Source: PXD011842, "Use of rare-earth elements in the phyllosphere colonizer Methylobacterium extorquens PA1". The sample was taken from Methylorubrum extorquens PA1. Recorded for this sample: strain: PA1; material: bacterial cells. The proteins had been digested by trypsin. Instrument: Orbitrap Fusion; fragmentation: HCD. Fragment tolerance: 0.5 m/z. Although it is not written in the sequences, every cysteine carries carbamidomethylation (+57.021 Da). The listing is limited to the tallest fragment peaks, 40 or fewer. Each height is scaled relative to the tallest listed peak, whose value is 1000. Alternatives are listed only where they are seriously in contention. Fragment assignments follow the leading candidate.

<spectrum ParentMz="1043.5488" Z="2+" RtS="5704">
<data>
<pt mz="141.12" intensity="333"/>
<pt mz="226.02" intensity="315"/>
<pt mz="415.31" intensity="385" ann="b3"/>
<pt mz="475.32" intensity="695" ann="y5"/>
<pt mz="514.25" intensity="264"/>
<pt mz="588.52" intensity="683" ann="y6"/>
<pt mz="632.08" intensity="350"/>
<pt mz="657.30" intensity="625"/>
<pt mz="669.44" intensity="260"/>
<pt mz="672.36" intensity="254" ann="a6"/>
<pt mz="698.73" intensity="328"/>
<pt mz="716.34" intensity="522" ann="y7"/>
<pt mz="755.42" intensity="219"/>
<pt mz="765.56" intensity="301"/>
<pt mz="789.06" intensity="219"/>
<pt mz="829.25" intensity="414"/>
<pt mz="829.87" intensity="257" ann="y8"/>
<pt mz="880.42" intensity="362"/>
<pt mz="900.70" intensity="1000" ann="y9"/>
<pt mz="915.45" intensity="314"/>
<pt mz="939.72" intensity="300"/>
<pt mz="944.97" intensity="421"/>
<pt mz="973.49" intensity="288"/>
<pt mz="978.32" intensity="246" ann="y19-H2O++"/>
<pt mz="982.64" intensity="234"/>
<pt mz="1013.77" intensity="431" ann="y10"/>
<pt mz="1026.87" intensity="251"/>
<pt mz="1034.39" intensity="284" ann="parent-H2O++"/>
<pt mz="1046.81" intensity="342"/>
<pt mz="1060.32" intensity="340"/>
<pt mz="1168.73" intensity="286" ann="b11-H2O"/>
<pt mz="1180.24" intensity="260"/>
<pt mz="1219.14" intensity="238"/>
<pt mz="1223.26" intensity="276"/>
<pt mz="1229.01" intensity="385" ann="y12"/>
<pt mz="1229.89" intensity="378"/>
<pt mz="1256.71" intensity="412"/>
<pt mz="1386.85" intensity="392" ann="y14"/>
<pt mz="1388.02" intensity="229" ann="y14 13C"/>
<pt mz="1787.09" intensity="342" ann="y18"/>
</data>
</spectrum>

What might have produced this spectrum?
{"LWDDGLSASQIALQIGGVSR": "almost certain, 99%"}

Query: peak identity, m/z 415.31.
The peak at m/z 415.31 is the ion b3, which here means the first 3 residues (LWD), charge 1+.

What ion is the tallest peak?
Peak at m/z 900.70, assigned y9: the last 9 residues (ALQIGGVSR), charge 1+.

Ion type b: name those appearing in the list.
b3.

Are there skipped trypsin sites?
Zero.